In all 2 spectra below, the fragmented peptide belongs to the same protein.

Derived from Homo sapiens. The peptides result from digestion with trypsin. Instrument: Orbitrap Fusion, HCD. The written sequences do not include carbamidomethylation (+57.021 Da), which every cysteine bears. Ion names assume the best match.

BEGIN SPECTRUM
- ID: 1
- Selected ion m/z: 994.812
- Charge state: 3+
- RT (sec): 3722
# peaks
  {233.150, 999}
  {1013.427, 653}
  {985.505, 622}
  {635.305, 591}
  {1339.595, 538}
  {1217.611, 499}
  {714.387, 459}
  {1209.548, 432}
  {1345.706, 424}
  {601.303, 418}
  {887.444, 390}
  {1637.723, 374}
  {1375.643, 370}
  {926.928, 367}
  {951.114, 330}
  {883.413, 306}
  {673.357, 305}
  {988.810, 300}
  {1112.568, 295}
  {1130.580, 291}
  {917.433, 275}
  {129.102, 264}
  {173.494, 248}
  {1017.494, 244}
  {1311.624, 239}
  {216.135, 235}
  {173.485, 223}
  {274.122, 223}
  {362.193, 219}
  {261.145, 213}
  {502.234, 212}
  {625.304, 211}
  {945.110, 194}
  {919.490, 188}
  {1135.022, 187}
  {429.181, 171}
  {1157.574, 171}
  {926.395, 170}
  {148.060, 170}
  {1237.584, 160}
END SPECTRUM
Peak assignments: 216.135 is internal SK, 233.150 is y2, 274.122 is b2, 362.193 is y3, 429.181 is internal PSPM(+15.99), 502.234 is b4, 601.303 is b5, 625.304 is internal PSPM(+15.99)PV, 673.357 is b12^2, 714.387 is b6, 883.413 is y15^2, 887.444 is b16^2, 926.395 is y7, 926.928 is y16^2, 985.505 is b18^2, 988.810 is precursor-H2O^3, 1013.427 is y8, 1017.494 is b9, 1112.568 is b10-H2O, 1130.580 is b10, 1135.022 is y20^2, 1157.574 is b21^2, 1209.548 is y10, 1217.611 is b11, 1237.584 is b22^2, 1345.706 is b12, 1375.643 is b24^2, 1637.723 is y14
Rank 1: CIVEVISDTLSKPSPM(+15.99)PVSQECFETL
ID confidence: high, 98%

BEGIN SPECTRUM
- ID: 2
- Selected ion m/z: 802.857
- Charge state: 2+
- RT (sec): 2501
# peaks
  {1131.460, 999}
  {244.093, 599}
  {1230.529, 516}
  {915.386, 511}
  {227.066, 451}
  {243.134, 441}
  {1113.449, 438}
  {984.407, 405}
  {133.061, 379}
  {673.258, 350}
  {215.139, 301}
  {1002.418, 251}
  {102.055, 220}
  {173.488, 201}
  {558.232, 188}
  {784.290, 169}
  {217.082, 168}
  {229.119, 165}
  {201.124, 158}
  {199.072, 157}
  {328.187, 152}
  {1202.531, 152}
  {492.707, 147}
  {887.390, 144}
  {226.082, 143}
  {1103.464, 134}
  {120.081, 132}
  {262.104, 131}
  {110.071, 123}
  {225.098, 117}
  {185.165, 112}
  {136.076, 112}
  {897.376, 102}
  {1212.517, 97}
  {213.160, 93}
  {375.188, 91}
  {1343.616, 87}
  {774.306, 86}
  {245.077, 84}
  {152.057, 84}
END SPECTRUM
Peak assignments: 102.055 is E immonium, 110.071 is H immonium, 120.081 is F immonium, 133.061 is y1, 185.165 is internal VL-CO, 199.072 is internal SE-H2O, 201.124 is internal LS, 213.160 is internal VL, 215.139 is internal EL-CO, 217.082 is internal SE, 225.098 is b2, 229.119 is internal EV, 243.134 is internal EL, 244.093 is y2-H2O, 245.077 is y2-NH3, 262.104 is y2, 375.188 is y3, 492.707 is b9-H2O^2, 558.232 is b5, 673.258 is b6, 784.290 is b7-H2O, 887.390 is a8, 897.376 is b8-H2O, 915.386 is b8, 984.407 is b9-H2O, 1002.418 is b9, 1103.464 is a10, 1113.449 is b10-H2O, 1131.460 is b10, 1202.531 is a11, 1212.517 is b11-H2O, 1230.529 is b11, 1343.616 is b12
Rank 1: HSGFEDELSEVLEN
ID confidence: high, 99%

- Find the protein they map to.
  Chromogranin-A (CHGA, P10645).

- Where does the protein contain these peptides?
  CIVEVISDTLSKPSPMPVSQECFETL (35-60), HSGFEDELSEVLEN (97-110).

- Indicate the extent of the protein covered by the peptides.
  That is 40 of 457 residues, so 9%.